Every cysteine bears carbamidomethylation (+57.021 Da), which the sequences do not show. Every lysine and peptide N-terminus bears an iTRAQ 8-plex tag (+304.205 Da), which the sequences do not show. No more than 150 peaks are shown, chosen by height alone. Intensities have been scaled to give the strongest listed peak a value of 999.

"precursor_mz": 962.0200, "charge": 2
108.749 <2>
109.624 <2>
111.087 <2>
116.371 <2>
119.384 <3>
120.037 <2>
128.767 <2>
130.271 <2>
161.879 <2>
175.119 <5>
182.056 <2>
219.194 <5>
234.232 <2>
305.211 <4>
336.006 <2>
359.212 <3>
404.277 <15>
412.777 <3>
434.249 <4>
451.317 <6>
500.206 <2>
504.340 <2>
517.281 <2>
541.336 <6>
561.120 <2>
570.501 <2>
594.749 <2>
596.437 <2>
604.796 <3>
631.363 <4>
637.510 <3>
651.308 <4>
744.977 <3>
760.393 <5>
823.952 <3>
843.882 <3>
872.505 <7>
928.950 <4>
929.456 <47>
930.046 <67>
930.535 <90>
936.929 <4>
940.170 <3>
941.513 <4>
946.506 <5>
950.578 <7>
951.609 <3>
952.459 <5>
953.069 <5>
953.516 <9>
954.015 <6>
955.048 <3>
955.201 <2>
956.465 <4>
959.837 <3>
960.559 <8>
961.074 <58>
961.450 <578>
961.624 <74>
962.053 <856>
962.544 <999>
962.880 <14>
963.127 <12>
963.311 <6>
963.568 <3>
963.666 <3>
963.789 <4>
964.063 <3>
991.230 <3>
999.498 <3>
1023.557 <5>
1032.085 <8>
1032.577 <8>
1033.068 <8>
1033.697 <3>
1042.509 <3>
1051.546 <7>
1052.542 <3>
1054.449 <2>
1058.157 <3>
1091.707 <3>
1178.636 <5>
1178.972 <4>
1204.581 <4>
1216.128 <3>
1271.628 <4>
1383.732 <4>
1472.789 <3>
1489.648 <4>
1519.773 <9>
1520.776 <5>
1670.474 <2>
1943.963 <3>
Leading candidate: VHFTFDQLPVLM(+15.99)R (0.90)
Formula: C82[13C]7H139N22[15N]O22S
Calculated monoisotopic mass: 1922.0391 Da
Explained intensity: 3%
Cleavages seen: 5 of 12
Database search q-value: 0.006
From protein: Transmembrane 9 superfamily member (PTTT1_LOCUS13255, A0A8J9X2B8)
Order not shown by the fragments: F3-D6, Q7-L8, P9-M12
Assignments:
ion	m/z
y1+	175.119
cleaved tag	305.211
b1+	404.277
y4-NH3+	517.281
b2+	541.336
y5+	631.363
y12++	760.393
y7+	872.505
precursor-NH3++	953.516
precursor-NH3++ 13C	954.015
a6+	1023.557
b6+	1051.546
b6+ 13C	1052.542
y12+	1519.773
y12+ 13C	1520.776

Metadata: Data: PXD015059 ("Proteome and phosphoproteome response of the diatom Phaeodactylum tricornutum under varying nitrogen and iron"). The material is from Phaeodactylum tricornutum. Experimental condition: material: cells. Proteolysis: trypsin. The measurements were made on LTQ Orbitrap Velos.